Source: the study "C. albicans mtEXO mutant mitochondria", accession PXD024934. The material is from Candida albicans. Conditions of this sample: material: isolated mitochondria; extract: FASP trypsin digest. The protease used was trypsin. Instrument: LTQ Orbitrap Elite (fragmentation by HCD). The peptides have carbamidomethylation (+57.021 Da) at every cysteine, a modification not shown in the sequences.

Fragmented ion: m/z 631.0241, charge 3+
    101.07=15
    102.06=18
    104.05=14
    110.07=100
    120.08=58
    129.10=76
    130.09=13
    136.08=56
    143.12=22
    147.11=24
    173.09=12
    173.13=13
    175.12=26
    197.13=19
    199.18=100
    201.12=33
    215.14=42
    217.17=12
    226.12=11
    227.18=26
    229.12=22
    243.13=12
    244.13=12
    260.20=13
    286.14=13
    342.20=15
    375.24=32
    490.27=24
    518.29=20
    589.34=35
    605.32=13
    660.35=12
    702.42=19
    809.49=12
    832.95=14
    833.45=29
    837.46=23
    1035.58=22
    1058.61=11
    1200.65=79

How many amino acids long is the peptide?
The peptide has 17 residues.

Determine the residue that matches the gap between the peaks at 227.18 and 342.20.
The difference is 115.02, which corresponds to aspartate (D), residue mass 115.03.

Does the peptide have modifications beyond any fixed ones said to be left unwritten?
No, none to report.

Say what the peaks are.
y1 +R at 175.12; y3 +IS at 375.24; y4 +D at 490.27; y5 +V at 589.34; y6 +L at 702.42; y7 +M at 833.45; y11 at 1200.65; y15(2+) at 832.95; b2 +LL at 227.18; b3 +D at 342.20; b10 at 1058.61; y12-18(2+) at 660.35; a2 at 199.18; internal-IS-28 at 173.13; internal-IS at 201.12; internal-LD at 229.12; Q immonium at 101.07; M immonium at 104.05; H immonium at 110.07

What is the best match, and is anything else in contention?
LLDIVHPAAQMLVDISR (confidence 0.99)

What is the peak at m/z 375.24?
You are looking at y3 at m/z 375.24, which corresponds to the last 3 residues (ISR), charge 1+.

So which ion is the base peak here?
Peak at m/z 110.07, assigned H immonium: the immonium ion of histidine.

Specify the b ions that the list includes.
b2, b3 and b10.

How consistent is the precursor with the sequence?
Calculated m/z 631.0205 implies an error of +5.7 ppm.